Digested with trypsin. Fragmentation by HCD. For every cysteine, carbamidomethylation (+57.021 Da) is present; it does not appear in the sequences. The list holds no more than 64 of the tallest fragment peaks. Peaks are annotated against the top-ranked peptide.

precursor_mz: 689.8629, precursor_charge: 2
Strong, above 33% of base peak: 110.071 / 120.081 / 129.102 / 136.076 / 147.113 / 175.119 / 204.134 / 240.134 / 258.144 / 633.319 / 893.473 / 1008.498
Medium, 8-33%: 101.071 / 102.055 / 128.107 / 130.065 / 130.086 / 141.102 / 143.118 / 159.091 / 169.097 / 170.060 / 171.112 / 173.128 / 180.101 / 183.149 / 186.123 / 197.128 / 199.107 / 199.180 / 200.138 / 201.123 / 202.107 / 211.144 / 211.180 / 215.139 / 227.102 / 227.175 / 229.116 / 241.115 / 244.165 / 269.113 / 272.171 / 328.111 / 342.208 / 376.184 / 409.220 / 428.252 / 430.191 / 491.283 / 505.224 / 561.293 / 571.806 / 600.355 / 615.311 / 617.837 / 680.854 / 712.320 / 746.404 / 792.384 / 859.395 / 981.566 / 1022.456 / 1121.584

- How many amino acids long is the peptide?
  13 amino acid residues.

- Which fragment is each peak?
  {"b3-H2O": 240.134, "y1-H2O": 129.102, "imm. F": 120.081, "y9": 1008.498, "y2": 204.134, "b3": 258.144, "b6": 633.319, "y1": 147.113, "y8": 893.473, "y5": 505.224, "b7": 746.404, "y4": 376.184, "y10": 1121.584, "y1-NH3": 130.086, "y10²⁺": 561.293, "SL internal": 201.123, "LL-CO internal": 199.180, "SL-CO internal": 173.128, "b6-H2O": 615.311, "LL internal": 227.175, "y2-H2O": 186.123, "y11²⁺": 617.837, "imm. E": 102.055, "LD internal": 229.116, "KEGD internal": 430.191, "LKEG internal": 428.252, "parent-H2O²⁺": 680.854}

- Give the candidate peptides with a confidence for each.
  GSLLDFLKEGDGK
Certainty: 0.99
Could also be: none close

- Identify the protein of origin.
  Tyrosine-protein kinase Yes (Yes1, Q04736), residues 352 to 364.